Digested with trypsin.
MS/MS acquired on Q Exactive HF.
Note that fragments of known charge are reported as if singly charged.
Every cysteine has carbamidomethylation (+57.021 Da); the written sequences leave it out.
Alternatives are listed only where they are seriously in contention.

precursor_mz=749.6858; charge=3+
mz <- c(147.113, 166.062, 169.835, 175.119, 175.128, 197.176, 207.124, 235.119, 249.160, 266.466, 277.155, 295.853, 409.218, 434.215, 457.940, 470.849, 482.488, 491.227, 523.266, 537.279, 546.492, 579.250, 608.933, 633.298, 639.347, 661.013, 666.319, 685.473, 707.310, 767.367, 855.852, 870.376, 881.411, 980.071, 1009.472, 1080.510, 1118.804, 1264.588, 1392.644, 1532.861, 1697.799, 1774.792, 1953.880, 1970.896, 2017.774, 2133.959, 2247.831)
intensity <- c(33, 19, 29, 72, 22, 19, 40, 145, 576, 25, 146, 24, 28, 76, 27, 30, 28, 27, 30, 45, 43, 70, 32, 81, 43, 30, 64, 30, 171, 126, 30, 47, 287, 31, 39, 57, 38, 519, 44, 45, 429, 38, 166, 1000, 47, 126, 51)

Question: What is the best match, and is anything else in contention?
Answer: LYSGEPHAQPSAQNTEQAYR
Match probability: 0.99

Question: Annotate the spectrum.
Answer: 175.119 [y1], 207.124 [PH-28 internal], 235.119 [PH internal], 249.160 [a2], 277.155 [b2], 409.218 [y3], 434.215 [PHAQ internal], 537.279 [y4], 666.319 [y5], 767.367 [y6], 881.411 [y7], 1009.472 [y8], 1080.510 [b10], 1264.588 [y11], 1392.644 [y12], 1697.799 [y15], 1953.880 [y18-17], 1970.896 [y18], 2133.959 [y19]

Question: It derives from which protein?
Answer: NAC-alpha domain-containing protein 1 (Nacad, Q5SWP3), residues 481 to 500.

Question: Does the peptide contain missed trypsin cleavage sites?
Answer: Zero.

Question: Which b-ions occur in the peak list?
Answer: b2 and b10.